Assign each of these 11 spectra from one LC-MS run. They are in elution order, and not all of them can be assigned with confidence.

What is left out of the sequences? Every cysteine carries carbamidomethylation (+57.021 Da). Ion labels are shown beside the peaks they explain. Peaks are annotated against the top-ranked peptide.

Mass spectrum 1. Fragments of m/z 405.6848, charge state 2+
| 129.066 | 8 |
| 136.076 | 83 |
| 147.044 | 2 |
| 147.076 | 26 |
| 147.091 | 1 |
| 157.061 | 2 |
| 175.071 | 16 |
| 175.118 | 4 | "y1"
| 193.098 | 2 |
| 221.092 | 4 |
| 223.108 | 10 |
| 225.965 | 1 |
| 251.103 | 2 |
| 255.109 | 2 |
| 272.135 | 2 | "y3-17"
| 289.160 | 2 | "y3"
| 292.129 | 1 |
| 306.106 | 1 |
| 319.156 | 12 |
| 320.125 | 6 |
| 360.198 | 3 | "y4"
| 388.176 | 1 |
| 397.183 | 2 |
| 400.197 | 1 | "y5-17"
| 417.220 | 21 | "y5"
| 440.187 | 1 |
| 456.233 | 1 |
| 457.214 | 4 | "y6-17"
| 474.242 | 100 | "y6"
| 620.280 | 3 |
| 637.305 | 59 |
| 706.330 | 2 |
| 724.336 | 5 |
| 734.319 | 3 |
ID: (+42.01)-M(+15.99)FGGAGGR, leaning
Observed mass: 809.355 Da

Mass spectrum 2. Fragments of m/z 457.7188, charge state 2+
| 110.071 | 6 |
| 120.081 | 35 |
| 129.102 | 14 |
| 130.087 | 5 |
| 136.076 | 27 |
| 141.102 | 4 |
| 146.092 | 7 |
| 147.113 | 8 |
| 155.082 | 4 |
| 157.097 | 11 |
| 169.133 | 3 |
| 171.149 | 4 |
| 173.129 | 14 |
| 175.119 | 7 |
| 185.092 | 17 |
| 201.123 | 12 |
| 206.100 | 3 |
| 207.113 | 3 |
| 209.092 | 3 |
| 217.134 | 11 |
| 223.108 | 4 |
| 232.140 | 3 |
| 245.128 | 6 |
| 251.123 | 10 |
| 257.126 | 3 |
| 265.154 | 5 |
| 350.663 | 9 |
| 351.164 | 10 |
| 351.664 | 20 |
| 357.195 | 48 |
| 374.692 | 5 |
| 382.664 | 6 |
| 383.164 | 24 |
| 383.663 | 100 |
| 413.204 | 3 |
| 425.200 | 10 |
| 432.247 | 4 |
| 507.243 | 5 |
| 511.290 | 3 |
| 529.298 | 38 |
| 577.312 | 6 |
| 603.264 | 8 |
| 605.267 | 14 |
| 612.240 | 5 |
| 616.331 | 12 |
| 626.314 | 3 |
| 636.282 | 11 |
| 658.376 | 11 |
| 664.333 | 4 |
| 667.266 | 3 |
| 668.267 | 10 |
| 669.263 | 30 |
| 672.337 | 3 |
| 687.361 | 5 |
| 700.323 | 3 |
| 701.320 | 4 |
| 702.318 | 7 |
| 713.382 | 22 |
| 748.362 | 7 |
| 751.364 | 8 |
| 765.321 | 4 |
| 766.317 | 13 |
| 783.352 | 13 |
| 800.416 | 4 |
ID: unknown
Observed mass: 913.423 Da

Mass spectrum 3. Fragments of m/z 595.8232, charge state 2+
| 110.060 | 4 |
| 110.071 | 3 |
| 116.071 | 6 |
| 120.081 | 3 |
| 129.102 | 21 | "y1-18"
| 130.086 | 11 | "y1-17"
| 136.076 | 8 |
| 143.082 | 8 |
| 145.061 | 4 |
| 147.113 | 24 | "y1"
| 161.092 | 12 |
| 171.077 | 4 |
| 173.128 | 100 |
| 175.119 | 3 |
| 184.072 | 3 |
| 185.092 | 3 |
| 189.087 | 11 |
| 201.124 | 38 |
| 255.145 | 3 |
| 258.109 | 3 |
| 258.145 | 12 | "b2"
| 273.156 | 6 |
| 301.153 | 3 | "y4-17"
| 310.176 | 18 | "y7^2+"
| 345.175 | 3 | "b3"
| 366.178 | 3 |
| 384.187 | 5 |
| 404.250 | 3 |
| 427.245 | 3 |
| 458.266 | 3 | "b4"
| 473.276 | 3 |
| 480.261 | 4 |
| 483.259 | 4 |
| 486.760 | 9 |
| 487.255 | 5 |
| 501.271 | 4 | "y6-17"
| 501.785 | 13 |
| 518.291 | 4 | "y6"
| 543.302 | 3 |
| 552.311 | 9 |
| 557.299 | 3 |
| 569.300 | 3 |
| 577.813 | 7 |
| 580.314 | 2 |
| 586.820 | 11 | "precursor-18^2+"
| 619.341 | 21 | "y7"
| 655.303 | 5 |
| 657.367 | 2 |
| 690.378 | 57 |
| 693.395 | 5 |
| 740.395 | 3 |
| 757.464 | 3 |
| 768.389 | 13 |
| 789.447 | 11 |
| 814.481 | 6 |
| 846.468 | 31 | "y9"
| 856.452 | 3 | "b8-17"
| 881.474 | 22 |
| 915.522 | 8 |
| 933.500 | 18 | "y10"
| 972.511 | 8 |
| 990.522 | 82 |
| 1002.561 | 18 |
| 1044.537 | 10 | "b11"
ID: EKSLNTVTGGGK, leaning
Observed mass: 1189.632 Da

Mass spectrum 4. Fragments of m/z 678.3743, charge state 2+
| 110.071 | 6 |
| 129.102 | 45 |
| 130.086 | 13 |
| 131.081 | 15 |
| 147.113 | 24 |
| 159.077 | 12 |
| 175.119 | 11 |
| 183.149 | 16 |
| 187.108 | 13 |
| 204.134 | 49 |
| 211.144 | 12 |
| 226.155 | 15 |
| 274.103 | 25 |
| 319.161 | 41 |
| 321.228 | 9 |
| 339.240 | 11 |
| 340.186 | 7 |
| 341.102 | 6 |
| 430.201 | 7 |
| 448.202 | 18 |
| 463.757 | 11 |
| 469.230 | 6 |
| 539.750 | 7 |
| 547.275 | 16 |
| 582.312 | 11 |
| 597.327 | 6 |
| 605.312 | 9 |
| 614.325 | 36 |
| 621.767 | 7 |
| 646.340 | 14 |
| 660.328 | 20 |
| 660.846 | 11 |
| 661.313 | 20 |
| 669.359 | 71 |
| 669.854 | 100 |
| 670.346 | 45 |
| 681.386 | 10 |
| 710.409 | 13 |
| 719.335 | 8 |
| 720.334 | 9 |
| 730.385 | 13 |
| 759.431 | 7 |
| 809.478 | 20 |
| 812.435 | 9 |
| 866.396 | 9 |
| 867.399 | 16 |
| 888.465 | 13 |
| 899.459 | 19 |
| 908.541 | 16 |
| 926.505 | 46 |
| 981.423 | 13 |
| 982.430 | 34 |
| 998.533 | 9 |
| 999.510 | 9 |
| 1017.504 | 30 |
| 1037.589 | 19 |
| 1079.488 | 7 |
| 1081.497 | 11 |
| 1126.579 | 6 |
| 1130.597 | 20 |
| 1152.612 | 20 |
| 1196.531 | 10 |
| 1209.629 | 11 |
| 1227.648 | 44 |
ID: no peptide assigned
Observed mass: 1354.734 Da

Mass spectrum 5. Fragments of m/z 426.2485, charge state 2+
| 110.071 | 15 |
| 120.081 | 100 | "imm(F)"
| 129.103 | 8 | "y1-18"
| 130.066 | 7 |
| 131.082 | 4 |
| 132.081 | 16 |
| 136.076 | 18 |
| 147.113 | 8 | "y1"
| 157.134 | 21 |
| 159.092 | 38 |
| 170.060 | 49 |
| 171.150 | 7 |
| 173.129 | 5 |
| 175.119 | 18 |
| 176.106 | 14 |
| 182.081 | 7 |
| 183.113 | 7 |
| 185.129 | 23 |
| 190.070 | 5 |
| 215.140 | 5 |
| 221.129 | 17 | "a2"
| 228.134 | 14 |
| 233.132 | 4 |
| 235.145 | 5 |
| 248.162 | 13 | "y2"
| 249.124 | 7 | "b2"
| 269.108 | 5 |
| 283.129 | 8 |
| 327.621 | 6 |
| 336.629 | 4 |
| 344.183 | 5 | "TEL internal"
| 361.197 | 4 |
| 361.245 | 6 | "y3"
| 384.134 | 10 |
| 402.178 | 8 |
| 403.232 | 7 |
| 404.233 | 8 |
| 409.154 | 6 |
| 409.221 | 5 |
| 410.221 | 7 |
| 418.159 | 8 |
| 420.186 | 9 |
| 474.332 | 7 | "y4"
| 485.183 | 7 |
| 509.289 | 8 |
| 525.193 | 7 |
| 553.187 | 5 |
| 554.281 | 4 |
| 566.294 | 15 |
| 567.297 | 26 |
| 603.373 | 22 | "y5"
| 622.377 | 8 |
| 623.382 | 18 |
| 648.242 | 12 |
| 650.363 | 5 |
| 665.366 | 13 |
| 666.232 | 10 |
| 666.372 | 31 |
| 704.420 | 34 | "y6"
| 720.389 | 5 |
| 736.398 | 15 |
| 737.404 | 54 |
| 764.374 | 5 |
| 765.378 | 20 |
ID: FTELLTK, fairly confident
Mass error: +2.8 ppm
Intensity explained: 26%
Observed mass: 850.482 Da
Order not shown by the fragments: none

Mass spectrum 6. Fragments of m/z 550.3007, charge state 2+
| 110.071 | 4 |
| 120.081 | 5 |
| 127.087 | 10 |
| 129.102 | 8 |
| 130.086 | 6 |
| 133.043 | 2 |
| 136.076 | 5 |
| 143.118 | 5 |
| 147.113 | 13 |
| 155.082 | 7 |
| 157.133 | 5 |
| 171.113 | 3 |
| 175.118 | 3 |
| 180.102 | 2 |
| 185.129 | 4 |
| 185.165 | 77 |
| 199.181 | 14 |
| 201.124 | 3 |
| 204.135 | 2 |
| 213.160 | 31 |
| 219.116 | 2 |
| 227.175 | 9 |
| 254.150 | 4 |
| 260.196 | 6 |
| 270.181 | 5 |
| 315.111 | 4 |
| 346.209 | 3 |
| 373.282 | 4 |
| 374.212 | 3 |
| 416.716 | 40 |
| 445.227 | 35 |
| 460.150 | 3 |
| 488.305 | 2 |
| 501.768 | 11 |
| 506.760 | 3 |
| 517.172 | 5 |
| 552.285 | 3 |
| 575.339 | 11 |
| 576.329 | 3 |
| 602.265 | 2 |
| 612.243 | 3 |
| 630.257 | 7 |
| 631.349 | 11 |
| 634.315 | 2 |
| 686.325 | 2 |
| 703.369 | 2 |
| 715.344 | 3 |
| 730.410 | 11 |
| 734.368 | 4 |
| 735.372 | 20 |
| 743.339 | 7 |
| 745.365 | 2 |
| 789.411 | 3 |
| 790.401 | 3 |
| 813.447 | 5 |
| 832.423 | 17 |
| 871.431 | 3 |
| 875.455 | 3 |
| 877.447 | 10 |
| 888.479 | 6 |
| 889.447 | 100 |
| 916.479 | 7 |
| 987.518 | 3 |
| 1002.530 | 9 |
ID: unknown
Observed mass: 1098.587 Da

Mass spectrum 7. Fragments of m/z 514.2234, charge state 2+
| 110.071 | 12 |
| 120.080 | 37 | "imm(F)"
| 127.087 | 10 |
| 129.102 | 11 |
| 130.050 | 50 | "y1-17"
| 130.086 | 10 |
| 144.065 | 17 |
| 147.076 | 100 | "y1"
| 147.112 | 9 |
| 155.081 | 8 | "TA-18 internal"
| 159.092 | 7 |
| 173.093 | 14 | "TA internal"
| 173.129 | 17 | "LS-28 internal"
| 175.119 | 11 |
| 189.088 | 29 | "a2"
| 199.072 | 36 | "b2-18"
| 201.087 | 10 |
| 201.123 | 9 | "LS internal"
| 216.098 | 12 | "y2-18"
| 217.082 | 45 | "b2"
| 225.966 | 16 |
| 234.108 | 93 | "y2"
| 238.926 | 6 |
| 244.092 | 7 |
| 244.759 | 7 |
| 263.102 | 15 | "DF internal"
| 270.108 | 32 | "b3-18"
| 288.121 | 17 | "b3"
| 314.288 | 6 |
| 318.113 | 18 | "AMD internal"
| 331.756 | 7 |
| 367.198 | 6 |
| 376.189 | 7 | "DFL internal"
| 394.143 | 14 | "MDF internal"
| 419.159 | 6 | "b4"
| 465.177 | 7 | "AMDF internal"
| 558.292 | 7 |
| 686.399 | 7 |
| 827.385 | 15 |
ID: DTAMDFLSQ, fairly confident
Mass error: -0.5 ppm
Intensity explained: 76%
Observed mass: 1026.432 Da
Order not shown by the fragments: D1-T2, D5-L7

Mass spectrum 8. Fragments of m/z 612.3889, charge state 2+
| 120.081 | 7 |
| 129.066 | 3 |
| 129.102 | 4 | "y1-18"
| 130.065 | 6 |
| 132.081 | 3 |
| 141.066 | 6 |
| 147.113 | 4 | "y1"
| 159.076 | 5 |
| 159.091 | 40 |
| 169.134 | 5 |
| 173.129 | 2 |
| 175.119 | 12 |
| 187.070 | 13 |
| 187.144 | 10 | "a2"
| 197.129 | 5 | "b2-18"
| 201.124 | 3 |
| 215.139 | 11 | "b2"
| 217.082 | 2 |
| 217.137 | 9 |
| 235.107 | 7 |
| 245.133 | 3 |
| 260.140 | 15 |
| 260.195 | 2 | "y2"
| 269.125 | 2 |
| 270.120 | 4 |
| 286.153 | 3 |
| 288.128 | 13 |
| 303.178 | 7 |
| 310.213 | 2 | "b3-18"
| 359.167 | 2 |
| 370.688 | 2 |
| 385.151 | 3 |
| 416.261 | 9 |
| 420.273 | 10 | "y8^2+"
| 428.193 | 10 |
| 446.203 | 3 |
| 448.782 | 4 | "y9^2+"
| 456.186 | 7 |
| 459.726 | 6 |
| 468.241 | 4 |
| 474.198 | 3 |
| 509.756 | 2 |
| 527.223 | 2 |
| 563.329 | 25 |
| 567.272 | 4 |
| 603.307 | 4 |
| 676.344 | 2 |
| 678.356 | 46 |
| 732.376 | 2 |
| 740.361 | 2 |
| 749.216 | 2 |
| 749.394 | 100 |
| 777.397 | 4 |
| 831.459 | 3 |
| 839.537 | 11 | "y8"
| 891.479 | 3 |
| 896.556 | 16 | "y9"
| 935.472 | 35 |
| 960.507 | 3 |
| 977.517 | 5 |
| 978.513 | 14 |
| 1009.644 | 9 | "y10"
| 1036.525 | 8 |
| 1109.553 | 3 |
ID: ITLGPGQAILLK, leaning
Observed mass: 1222.763 Da
Likely interfering peptide: ADTWADFLQR, 2+, precursor 611.79. Ions: y1 175.119, b2 187.070, y2 303.178, y3 416.261, b4 474.198, y4 563.329, y5 678.356, y6 749.394, y7 935.472, y8 1036.525

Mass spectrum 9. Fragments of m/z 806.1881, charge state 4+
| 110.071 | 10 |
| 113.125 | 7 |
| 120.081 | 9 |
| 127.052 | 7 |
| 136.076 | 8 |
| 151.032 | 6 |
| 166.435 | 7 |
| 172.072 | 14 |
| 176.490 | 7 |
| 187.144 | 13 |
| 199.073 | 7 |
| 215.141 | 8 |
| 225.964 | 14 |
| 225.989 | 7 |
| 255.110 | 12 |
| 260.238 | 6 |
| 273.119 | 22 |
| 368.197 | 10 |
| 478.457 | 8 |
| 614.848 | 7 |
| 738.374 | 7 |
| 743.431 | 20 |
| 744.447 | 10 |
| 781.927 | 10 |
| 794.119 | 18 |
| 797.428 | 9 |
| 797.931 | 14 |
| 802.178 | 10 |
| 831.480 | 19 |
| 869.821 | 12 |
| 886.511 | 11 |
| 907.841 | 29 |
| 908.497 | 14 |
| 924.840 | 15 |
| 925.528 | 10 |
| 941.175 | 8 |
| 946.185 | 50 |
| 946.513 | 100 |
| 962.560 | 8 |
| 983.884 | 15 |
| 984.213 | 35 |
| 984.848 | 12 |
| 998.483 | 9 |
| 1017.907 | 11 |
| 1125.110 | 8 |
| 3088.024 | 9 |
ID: unidentified
Observed mass: 3220.723 Da

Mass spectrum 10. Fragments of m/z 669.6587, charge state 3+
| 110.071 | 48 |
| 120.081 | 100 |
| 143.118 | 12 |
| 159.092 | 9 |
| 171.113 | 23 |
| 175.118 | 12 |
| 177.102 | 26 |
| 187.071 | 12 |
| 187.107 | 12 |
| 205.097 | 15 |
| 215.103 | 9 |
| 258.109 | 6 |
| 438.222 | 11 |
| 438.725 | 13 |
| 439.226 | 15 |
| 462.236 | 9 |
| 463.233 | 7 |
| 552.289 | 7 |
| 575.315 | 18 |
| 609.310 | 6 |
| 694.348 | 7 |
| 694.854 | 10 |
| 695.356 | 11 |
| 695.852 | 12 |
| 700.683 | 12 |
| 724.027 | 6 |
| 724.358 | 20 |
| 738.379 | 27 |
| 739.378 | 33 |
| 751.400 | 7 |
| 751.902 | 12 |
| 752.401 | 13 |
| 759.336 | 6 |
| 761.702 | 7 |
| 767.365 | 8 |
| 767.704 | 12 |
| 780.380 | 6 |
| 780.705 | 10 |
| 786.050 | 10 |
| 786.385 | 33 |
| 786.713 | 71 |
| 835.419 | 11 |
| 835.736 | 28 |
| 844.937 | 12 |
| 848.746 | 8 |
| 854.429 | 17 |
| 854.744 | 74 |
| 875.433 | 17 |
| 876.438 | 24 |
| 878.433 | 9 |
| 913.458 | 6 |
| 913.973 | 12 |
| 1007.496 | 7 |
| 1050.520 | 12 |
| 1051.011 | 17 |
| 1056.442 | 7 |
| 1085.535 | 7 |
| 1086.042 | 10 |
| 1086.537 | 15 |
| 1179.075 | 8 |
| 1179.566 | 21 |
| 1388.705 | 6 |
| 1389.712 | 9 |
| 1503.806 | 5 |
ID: no peptide assigned
Observed mass: 2005.954 Da

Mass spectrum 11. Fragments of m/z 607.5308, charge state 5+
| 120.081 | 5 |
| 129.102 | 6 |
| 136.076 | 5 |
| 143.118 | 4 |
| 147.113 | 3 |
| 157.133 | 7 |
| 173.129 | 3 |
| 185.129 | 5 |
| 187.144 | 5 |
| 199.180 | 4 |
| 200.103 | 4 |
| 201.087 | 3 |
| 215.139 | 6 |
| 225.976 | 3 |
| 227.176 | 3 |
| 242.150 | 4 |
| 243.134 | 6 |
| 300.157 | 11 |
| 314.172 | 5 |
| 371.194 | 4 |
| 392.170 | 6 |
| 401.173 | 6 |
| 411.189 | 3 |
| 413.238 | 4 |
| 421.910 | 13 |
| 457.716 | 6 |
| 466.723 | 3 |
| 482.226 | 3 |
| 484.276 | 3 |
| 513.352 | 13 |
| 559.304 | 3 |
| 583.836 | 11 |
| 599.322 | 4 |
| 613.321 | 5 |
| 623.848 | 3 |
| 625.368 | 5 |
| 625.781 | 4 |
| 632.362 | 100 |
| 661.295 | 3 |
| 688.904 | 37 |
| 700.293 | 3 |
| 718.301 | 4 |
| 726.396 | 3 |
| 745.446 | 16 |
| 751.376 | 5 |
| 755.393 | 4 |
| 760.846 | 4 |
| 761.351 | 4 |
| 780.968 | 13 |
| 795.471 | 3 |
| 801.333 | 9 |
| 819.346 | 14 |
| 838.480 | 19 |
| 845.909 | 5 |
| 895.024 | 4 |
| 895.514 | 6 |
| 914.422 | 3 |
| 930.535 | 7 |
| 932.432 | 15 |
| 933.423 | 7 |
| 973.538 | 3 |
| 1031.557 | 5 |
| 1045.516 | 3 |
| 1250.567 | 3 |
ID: no peptide assigned
Observed mass: 3032.618 Da

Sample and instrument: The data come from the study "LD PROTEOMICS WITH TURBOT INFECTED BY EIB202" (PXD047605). Sample origin: Scophthalmus maximus. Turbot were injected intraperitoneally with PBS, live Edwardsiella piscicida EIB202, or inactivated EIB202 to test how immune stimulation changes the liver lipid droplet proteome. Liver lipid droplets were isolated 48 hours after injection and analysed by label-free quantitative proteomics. The sample: material: liver lipid droplets; time: 48 hours post-injection; treatment: PBS injection (control). Proteins were proteolysed with trypsin. Setup: Q Exactive HF, HCD.